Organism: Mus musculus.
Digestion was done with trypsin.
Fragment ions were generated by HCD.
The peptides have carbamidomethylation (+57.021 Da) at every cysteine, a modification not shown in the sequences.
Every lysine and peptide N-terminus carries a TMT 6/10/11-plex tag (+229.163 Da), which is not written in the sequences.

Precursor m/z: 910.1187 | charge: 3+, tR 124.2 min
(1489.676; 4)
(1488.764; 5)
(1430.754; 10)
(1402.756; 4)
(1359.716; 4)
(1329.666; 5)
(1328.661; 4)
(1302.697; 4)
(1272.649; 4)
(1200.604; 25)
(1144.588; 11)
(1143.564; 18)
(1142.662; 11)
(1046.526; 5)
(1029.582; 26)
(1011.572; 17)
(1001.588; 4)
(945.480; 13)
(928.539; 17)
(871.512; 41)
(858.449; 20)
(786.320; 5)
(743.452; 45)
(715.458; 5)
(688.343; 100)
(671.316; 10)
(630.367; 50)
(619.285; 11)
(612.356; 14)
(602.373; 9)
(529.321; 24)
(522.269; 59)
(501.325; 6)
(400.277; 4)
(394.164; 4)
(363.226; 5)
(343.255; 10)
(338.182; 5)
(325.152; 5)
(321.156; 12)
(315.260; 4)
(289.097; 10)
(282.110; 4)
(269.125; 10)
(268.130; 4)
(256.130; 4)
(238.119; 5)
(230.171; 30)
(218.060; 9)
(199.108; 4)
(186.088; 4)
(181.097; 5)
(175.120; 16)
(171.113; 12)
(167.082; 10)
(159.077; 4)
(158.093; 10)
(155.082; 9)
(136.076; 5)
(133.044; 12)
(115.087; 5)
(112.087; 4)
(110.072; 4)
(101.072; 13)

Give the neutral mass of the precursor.
The m/z less the proton mass (1.00728), all multiplied by 3, is 2727.334 Da.

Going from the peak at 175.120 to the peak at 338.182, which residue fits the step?
Gap: 163.062 | Match: tyrosine (Y) | Residue mass: 163.063

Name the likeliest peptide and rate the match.
LGETLQGTLCGAGPTSGLPS[Phospho]PSYR
Conf.: 0.99

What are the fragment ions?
[(175.120, "y1"), (338.182, "y2"), (522.269, "y4"), (786.320, "y6"), (343.255, "b1"), (400.277, "b2"), (529.321, "b3"), (630.367, "b4"), (743.452, "b5"), (871.512, "b6"), (928.539, "b7"), (1029.582, "b8"), (1142.662, "b9"), (1302.697, "b10"), (1359.716, "b11"), (1430.754, "b12"), (158.093, "y1-NH3"), (321.156, "y2-NH3"), (688.343, "y6-H3PO4"), (858.449, "y8-H3PO4"), (945.480, "y9-H3PO4"), (1046.526, "y10-H3PO4"), (1200.604, "y12-H3PO4"), (1328.661, "y14-H3PO4"), (612.356, "b4-H2O"), (1011.572, "b8-H2O"), (315.260, "a1"), (501.325, "a3"), (602.373, "a4"), (715.458, "a5"), (1001.588, "a8"), (1402.756, "a12"), (155.082, "GP internal"), (159.077, "GT internal"), (171.113, "GL internal"), (181.097, "PT-H2O internal"), (186.088, "QG internal"), (199.108, "PT internal"), (218.060, "CG internal"), (238.119, "GPT-H2O internal"), (256.130, "GPT internal"), (289.097, "CGA internal"), (101.072, "imm. Q"), (112.087, "imm. R-NH3"), (133.044, "imm. C(cam)"), (136.076, "imm. Y"), (230.171, "tag ion"), (1329.666, "y14-H3PO4+i")]

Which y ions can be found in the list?
y1, y2, y4 and y6.